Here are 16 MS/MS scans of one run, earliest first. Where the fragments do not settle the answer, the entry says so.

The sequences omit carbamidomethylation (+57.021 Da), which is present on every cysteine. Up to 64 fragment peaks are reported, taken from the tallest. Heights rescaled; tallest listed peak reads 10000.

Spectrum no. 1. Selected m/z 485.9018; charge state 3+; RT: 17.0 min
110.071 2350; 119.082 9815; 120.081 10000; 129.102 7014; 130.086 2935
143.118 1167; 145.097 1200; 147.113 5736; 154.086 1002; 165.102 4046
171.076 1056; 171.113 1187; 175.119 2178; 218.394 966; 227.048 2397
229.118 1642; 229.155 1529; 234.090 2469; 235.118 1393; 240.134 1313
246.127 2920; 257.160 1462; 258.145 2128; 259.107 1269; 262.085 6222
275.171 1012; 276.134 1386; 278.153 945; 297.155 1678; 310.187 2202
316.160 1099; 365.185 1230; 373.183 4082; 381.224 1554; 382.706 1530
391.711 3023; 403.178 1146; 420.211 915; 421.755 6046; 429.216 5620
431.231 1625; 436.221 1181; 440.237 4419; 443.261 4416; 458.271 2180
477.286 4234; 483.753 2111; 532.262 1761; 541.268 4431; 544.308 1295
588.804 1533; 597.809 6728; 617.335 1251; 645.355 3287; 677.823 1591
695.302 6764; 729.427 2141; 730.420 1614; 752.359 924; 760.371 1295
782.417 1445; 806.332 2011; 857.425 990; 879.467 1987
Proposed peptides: {"TCLDSPHTTPAQK": "99%"}
Calculated mass: 1454.6824 Da
Precursor mass error: +0.8 ppm
Assigned peaks: H immonium at 110.071, y1-H2O at 129.102, y1-NH3 at 130.086, y1 at 147.113, a2 at 234.090, y2-H2O at 257.160, y2-NH3 at 258.145, b2 at 262.085, y2 at 275.171, PAQ internal at 297.155, y7-H2O 2+ at 382.706, y7 2+ at 391.711, y8-H2O 2+ at 431.231, y8 2+ at 440.237, y4 at 443.261, y9 2+ at 483.753, y10-H2O 2+ at 532.262, y10 2+ at 541.268, y5 at 544.308, y11-H2O 2+ at 588.804, y11 2+ at 597.809, y6 at 645.355, y12 2+ at 677.823, y7 at 782.417, y8 at 879.467

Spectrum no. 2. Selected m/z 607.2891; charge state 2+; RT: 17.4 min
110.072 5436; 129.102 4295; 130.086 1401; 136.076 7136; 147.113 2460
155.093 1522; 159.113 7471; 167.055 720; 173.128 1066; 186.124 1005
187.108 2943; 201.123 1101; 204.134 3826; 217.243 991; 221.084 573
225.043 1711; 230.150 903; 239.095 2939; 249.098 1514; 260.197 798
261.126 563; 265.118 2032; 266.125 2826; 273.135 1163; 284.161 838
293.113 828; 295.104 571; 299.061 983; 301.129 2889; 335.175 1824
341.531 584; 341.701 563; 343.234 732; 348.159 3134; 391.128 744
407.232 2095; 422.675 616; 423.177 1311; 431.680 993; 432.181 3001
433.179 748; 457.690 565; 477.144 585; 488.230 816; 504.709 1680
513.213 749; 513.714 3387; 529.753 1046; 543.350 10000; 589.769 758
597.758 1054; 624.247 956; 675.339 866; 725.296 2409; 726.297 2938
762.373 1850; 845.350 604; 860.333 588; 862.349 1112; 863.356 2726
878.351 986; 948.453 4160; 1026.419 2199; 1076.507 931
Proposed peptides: {"HQWSGPATSSR": "90%"}
Calculated mass: 1212.5636 Da
Precursor mass error: +0.1 ppm
Assigned peaks: H immonium at 110.072, b2-NH3 at 249.098, b2 at 266.125, y10-H2O 2+ at 529.753, y7 at 675.339, y8 at 762.373, y9 at 948.453, y10 at 1076.507
Looks chimeric with: SVYHTCEMGK/2 at m/z 606.26, with y1 at 147.113, b2 at 187.108, y2 at 204.134, y3 at 335.175, y5 at 624.247, y6 at 725.296, y7 at 862.349

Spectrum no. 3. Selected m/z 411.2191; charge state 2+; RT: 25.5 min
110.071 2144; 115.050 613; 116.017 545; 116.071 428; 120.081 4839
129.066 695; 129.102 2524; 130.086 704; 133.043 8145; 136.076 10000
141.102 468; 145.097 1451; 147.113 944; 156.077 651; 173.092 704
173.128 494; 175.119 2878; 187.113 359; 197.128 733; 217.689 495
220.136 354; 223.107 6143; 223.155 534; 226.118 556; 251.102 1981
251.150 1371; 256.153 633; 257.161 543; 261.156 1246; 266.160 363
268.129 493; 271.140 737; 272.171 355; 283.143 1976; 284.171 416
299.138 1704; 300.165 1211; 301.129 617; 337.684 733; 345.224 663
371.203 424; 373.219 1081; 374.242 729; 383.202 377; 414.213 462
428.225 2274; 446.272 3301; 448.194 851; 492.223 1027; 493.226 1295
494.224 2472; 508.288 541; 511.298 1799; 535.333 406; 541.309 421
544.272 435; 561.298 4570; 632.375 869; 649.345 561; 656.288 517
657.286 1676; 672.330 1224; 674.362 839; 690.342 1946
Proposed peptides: {"TAAFFHK": "85%", "something unlisted": "15%"}
Calculated mass: 820.4232 Da
Precursor mass error: +0.6 ppm
Assigned peaks: H immonium at 110.071, F immonium at 120.081, y1-H2O at 129.102, y1-NH3 at 130.086, a2 at 145.097, y1 at 147.113, b2 at 173.092, b3-H2O at 226.118, y2-H2O at 266.160, y2 at 284.171, y3-NH3 at 414.213, y5 at 649.345

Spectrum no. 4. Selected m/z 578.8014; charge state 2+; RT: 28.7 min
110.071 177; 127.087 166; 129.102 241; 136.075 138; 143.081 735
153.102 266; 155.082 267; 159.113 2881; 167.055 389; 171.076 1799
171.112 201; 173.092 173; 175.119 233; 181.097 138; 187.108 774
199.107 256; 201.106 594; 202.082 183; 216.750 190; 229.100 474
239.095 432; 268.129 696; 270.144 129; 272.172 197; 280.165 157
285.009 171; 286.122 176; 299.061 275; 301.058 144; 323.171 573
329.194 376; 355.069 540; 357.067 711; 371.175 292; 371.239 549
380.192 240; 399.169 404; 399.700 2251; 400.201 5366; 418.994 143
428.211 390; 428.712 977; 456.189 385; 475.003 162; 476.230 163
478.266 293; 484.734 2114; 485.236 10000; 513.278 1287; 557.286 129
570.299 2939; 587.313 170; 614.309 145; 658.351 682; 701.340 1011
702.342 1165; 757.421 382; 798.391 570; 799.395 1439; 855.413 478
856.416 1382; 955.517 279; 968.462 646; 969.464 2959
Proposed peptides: {"SNPTVATDPVR": "90%"}
Calculated mass: 1155.5884 Da
Precursor mass error: -0.1 ppm
Assigned peaks: y1 at 175.119, b2 at 202.082, y3 at 371.239, y9 2+ at 478.266, y5 at 587.313, y6 at 658.351, y7 at 757.421, y9 at 955.517

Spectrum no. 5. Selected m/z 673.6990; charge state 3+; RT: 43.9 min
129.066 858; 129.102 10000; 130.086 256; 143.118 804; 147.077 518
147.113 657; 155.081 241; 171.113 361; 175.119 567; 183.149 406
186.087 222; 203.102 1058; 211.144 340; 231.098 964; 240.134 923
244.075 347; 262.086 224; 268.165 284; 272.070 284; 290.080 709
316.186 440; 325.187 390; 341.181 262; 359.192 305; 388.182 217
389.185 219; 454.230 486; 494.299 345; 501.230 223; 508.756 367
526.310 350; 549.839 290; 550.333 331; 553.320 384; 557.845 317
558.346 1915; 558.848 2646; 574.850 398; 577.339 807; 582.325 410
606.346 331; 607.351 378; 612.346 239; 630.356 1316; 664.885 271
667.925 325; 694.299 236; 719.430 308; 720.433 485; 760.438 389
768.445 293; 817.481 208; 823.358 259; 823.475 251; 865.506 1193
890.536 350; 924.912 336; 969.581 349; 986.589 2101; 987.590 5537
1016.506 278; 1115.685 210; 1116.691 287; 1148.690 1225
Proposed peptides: {"ECPLNEKPAIVK[GG]THLR": "90%"}
Calculated mass: 2018.0731 Da
Precursor mass error: +1.0 ppm
Assigned peaks: y1 at 175.119, a2 at 262.086, b2-H2O at 272.070, b2 at 290.080, y4 at 526.310, y9 2+ at 574.850, y14 3+ at 577.339, y12 2+ at 760.438, y5 at 768.445, y14 2+ at 865.506, y9 at 1148.690
Looks chimeric with: TEKPGLLGTTSIK/2 at m/z 672.89, with y1 at 147.113, b2 at 231.098, b3 at 359.192, y6 at 606.346, y7 at 719.430, y10 at 986.589

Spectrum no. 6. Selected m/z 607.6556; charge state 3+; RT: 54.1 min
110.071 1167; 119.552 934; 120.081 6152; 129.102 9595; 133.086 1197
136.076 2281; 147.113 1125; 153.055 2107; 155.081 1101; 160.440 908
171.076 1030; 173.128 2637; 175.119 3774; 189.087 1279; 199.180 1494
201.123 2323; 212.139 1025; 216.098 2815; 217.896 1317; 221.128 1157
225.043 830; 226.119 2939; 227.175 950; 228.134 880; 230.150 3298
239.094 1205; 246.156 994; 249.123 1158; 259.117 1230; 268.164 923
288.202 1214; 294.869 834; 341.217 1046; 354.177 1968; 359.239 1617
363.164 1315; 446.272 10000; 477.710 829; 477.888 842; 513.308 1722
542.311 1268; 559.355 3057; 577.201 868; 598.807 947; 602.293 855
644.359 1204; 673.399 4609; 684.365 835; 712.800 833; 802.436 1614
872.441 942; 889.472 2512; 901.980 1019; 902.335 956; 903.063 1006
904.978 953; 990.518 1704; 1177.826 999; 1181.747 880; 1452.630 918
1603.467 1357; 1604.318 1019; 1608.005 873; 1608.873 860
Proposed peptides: {"TKPQQTFTSENISLAR": "98%"}
Calculated mass: 1819.9428 Da
Precursor mass error: +1.2 ppm
Assigned peaks: F immonium at 120.081, y1 at 175.119, b2-H2O at 212.139, b4 2+ at 228.134, b2 at 230.150, y2 at 246.156, PQQ internal at 354.177, y3 at 359.239, y4 at 446.272, y5 at 559.355, PQQTF internal at 602.293, y6 at 673.399, b6 at 684.365, y7 at 802.436, y8-NH3 at 872.441, y8 at 889.472, y9 at 990.518

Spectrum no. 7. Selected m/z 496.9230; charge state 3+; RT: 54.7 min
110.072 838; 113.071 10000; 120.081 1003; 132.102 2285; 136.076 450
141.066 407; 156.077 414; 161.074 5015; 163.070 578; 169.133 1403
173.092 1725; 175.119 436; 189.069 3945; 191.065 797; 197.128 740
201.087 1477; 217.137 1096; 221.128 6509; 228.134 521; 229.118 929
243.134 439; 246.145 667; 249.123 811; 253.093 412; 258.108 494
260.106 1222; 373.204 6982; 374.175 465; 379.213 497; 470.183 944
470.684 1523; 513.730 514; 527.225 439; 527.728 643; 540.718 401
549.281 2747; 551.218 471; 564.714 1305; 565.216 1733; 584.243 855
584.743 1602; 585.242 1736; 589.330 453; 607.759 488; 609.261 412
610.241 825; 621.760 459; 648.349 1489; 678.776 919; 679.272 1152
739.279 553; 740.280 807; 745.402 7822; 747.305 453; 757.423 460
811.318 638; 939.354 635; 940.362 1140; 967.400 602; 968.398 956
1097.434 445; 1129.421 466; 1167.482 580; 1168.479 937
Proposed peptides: {"MIEIMNPAEKAK[GG]": "85%", "something unlisted": "15%"}
Calculated mass: 1487.7476 Da
Precursor mass error: -0.3 ppm
Assigned peaks: a2 at 217.137, b3 at 374.175, y6 2+ at 379.213, y4 at 589.330, y6 at 757.423

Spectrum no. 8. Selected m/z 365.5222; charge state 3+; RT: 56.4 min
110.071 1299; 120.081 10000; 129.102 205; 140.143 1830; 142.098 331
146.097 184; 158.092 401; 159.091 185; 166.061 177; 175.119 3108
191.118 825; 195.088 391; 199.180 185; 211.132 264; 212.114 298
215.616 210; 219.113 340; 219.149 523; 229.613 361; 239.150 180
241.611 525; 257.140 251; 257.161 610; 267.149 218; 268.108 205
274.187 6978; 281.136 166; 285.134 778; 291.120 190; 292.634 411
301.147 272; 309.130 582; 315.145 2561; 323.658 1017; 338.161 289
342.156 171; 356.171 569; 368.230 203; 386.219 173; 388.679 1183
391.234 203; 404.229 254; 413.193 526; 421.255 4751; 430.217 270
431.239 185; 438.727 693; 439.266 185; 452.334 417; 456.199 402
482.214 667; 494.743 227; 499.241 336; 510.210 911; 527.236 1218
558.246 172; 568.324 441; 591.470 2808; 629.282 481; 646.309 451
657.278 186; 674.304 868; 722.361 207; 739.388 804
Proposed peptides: {"AFHGNFFVR": "99%"}
Calculated mass: 1093.5457 Da
Precursor mass error: -0.9 ppm
Assigned peaks: H immonium at 110.071, F immonium at 120.081, y1-NH3 at 158.092, y1 at 175.119, a2 at 191.118, HG internal at 195.088, y3 2+ at 211.132, b2 at 219.113, FH-CO internal at 257.140, y2-NH3 at 257.161, y2 at 274.187, FH internal at 285.134, HGN internal at 309.130, b3-H2O at 338.161, FHG internal at 342.156, b3 at 356.171, y3-NH3 at 404.229, b4 at 413.193, y3 at 421.255, y7-NH3 2+ at 430.217, y7 2+ at 438.727, FHGN internal at 456.199, a5 at 499.241, b5-NH3 at 510.210, b5 at 527.236, y4 at 568.324, a6 at 646.309, b6-NH3 at 657.278, b6 at 674.304, y6-NH3 at 722.361, y6 at 739.388

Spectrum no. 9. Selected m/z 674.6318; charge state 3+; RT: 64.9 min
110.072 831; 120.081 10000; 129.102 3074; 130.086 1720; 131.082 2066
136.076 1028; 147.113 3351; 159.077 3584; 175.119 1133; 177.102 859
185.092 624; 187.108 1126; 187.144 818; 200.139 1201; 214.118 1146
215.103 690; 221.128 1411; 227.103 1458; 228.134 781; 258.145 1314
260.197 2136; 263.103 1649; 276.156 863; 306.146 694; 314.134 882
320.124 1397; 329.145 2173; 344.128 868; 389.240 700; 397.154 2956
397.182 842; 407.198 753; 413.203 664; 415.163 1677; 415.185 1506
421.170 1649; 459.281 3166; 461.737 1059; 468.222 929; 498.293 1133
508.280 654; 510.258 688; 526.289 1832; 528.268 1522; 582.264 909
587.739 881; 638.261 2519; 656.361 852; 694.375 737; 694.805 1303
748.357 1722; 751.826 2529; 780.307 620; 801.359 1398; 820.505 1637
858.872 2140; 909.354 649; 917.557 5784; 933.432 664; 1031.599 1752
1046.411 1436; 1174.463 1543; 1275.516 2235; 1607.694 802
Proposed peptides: {"TGFDVNITGAHEDEEMEK": "99%"}
Calculated mass: 2020.8684 Da
Precursor mass error: +2.6 ppm
Assigned peaks: H immonium at 110.072, F immonium at 120.081, y1-H2O at 129.102, y1-NH3 at 130.086, a2 at 131.082, y1 at 147.113, b2 at 159.077, DV-CO internal at 187.108, NI-CO internal at 200.139, VN internal at 214.118, DV internal at 215.103, NI internal at 228.134, y2-H2O at 258.145, FD internal at 263.103, y2 at 276.156, b3 at 306.146, GFD internal at 320.124, DVN internal at 329.145, y3 at 407.198, b4 at 421.170, y10 2+ at 587.739, y11 2+ at 638.261, y12 2+ at 694.805, y13 2+ at 751.826, y6 at 780.307, y14 2+ at 801.359, y15 2+ at 858.872, y7 at 909.354, y8 at 1046.411, y10 at 1174.463, y11 at 1275.516
Looks chimeric with: PESVLPANNANPPVLGHGIK/3 at m/z 675.37, with b2 at 227.103, y2 at 260.197, b3 at 314.134, b4 at 413.203, b5 at 526.289, b7 at 694.375, y8 at 820.505, y9 at 917.557, y10 at 1031.599

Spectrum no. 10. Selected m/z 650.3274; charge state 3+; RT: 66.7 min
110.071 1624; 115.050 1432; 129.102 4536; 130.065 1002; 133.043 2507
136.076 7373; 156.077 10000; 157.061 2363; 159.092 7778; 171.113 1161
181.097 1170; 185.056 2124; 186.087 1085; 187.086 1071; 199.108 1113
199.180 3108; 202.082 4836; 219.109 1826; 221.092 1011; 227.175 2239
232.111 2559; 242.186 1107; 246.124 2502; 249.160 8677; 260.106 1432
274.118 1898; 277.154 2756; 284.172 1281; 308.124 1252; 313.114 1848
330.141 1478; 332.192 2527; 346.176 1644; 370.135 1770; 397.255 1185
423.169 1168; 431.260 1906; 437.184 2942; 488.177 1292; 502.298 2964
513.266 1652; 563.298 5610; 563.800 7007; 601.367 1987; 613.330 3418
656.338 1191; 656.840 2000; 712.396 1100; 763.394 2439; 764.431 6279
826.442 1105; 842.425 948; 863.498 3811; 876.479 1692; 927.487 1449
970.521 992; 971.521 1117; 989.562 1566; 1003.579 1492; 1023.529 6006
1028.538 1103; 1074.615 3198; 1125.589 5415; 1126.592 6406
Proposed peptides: {"MSLNDDNAVLLSAKESK[GG]": "55%", "MSLNDDNAVLLSAK[GG]ESK": "5%", "something unlisted": "40%"}
Too few site-determining ions to place the modification firmly.
Assigned peaks, taking the likeliest candidate: y6 at 763.394, y7 at 876.479, y8 at 989.562
Looks chimeric with: LYCVYVAVGQK/2 at m/z 650.34, with b2 at 277.154, y3 at 332.192, y4 at 431.260, b3 at 437.184, y5 at 502.298, y6 at 601.367, y7 at 764.431, y8 at 863.498, y9 at 1023.529

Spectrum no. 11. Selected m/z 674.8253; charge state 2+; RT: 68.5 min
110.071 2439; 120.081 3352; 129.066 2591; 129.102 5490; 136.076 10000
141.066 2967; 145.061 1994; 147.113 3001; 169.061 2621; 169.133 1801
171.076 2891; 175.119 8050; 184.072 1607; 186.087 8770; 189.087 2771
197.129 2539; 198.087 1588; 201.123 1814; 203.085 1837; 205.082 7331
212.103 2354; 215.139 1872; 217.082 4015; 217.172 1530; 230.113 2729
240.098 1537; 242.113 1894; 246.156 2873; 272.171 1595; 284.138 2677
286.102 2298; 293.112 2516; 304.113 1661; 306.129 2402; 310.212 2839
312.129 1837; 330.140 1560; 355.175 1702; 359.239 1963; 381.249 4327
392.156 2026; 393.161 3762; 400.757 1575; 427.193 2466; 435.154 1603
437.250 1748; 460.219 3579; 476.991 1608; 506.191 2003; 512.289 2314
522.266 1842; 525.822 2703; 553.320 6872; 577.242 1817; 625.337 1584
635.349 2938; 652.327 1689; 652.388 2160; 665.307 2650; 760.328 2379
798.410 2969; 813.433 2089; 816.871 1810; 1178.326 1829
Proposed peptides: {"GQTSAPVLAMSTDA": "90%"}
Calculated mass: 1347.6340 Da
Precursor mass error: +1.5 ppm
Assigned peaks: b2-NH3 at 169.061, b2 at 186.087, y2 at 205.082, y3 at 306.129, y4 at 393.161, b5-H2O at 427.193, y5-H2O at 506.191

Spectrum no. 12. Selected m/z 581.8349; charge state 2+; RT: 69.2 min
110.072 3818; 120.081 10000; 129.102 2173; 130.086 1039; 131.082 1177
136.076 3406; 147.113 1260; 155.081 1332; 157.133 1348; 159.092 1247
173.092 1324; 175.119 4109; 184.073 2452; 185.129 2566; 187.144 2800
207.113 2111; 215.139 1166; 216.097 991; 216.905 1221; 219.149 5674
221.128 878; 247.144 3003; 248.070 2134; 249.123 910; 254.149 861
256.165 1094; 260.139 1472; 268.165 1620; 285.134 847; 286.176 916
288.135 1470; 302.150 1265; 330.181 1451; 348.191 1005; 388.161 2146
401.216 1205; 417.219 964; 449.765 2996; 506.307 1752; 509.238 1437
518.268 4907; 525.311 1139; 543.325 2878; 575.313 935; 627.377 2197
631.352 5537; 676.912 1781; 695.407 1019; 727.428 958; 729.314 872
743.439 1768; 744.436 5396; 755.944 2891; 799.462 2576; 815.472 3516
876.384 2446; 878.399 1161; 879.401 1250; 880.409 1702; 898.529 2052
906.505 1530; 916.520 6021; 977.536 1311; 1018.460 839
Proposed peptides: {"VFTALLTQNR": "99%"}
Calculated mass: 1161.6506 Da
Precursor mass error: +4.0 ppm
Assigned peaks: F immonium at 120.081, TA-H2O internal at 155.081, AL-CO internal at 157.133, TA internal at 173.092, y1 at 175.119, AL internal at 185.129, LT-CO internal at 187.144, LT internal at 215.139, a2 at 219.149, FT-CO internal at 221.128, b2 at 247.144, FT internal at 249.123, TAL-H2O internal at 268.165, TAL internal at 286.176, b3-H2O at 330.181, b3 at 348.191, b4-H2O at 401.216, y3 at 417.219, y4 at 518.268, y5 at 631.352, y6 at 744.436, y7 at 815.472, y8 at 916.520

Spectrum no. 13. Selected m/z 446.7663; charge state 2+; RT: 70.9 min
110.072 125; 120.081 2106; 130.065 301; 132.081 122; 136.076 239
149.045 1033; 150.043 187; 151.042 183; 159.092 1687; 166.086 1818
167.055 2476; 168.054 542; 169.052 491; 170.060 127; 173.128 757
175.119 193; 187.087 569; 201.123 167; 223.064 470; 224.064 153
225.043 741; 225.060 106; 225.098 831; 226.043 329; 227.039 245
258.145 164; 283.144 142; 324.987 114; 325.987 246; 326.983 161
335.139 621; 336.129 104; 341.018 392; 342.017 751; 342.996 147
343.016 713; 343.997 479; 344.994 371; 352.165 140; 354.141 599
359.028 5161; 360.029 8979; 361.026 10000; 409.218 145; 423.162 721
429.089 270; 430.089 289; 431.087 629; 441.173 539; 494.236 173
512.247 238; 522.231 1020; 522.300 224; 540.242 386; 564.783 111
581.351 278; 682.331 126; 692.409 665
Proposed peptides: {"SLGLLAYR": "90%"}
Calculated mass: 891.5178 Da
Precursor mass error: +0.3 ppm
Assigned peaks: Y immonium at 136.076, a2 at 173.128, y1 at 175.119, b2 at 201.123, b3 at 258.145, y3 at 409.218, y4 at 522.300, y6 at 692.409

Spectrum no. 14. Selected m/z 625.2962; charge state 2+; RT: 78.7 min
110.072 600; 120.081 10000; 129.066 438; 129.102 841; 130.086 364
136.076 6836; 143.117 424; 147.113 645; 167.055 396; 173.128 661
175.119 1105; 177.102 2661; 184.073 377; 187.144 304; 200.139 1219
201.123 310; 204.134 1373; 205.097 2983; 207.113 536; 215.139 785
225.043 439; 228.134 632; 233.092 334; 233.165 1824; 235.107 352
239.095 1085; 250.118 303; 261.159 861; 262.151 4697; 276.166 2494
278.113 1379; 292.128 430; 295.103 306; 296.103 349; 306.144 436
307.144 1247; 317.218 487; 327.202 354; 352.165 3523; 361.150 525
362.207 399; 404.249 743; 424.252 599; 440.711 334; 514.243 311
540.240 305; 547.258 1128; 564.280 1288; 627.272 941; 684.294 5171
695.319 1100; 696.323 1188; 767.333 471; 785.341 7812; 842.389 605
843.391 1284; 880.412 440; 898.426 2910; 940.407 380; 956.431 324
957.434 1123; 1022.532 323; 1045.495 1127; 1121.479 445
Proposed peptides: {"GFFLTGSYDSR": "99%"}
Calculated mass: 1248.5775 Da
Precursor mass error: +0.3 ppm
Assigned peaks: F immonium at 120.081, Y immonium at 136.076, y1 at 175.119, a2 at 177.102, LT-CO internal at 187.144, b2 at 205.097, LT internal at 215.139, FL-CO internal at 233.165, FL internal at 261.159, y2 at 262.151, b3 at 352.165, FLT internal at 362.207, y8-H2O 2+ at 440.711, y9-H2O 2+ at 514.243, y4 at 540.240, y5 at 627.272, y6 at 684.294, y7-H2O at 767.333, y7 at 785.341, y8-H2O at 880.412, y8 at 898.426, y9 at 1045.495
Looks chimeric with: GAYNFMCSLGK/2 at m/z 624.28, with b2 at 129.066, y1 at 147.113, y2 at 204.134, b3 at 292.128, y3 at 317.218, y4 at 404.249, y5 at 564.280, y6 at 695.319, y7 at 842.389, y8 at 956.431

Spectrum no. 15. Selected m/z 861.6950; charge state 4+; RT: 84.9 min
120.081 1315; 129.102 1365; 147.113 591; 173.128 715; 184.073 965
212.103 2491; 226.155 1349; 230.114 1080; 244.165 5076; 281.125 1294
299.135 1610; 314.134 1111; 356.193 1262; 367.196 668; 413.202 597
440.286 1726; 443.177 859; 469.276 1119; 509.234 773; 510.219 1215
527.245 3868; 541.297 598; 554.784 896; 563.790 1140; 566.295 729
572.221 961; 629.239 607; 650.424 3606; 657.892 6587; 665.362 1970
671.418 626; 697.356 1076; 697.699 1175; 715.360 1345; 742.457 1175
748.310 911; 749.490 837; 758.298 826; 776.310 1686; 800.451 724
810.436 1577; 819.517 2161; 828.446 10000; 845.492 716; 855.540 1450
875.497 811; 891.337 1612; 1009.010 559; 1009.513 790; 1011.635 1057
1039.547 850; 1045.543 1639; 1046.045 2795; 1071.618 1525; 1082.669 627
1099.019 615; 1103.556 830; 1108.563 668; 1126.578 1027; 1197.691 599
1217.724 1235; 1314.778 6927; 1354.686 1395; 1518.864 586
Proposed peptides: {"KPSLDSSLPNSLDPTDEEGFPPEK[GG]VPLPVPK": "99%"}
Calculated mass: 3442.7508 Da
Precursor mass error: +0.0 ppm
Assigned peaks: F immonium at 120.081, y1-H2O at 129.102, y1 at 147.113, PN internal at 212.103, b2 at 226.155, y2 at 244.165, PNS-H2O internal at 281.125, PNS internal at 299.135, DPT internal at 314.134, PSLD internal at 413.202, y4 at 440.286, PTDE internal at 443.177, PNSLD internal at 527.245, b5 at 541.297, b11-H2O 2+ at 554.784, b11 2+ at 563.790, PPEK[GG] internal at 566.295, PTDEE internal at 572.221, PTDEEG internal at 629.239, y6 at 650.424, y11 2+ at 657.892, PPEK[GG]V internal at 665.362, b7 at 715.360, y7 at 749.490, a8 at 800.451, b8-H2O at 810.436, b8 at 828.446, b10 at 1039.547, y18 2+ at 1045.543, y18 2+ M+1 at 1046.045, b11-H2O at 1108.563, b11 at 1126.578, y10 at 1217.724, y11 at 1314.778, b13 at 1354.686, y13 at 1518.864

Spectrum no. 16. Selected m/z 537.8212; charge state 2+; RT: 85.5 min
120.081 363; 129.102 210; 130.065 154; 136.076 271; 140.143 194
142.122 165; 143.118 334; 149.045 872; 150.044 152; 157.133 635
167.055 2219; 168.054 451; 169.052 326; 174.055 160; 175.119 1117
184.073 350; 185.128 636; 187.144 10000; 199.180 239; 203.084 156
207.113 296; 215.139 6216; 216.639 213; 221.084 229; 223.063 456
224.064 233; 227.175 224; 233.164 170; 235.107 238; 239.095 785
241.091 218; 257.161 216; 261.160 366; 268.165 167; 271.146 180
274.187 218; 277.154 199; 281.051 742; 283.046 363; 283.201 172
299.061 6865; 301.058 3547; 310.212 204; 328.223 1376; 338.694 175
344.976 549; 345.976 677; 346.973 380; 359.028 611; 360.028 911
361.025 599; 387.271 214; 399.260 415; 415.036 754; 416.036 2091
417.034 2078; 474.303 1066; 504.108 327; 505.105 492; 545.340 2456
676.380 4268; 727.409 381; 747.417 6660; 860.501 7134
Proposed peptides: {"TLLAMASLVR": "99%"}
Calculated mass: 1073.6267 Da
Precursor mass error: +1.1 ppm
Assigned peaks: LA-CO internal at 157.133, y1 at 175.119, LA internal at 185.128, a2 at 187.144, LL-CO internal at 199.180, AM internal at 203.084, b2 at 215.139, LL internal at 227.175, y2-NH3 at 257.161, y2 at 274.187, b3-H2O at 310.212, b3 at 328.223, y6 2+ at 338.694, y3 at 387.271, b4 at 399.260, y4 at 474.303, y5 at 545.340, y6 at 676.380, y7 at 747.417, y8 at 860.501

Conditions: Species of origin: Phaffia rhodozyma. The sample: strain: CBS 6938; material: cells; time: 12 h culture; extract: K-ε-GG ubiquitin remnant peptide enrichment. Protein digestion was performed with trypsin. Which instrument and fragmentation? Q Exactive HF-X and HCD.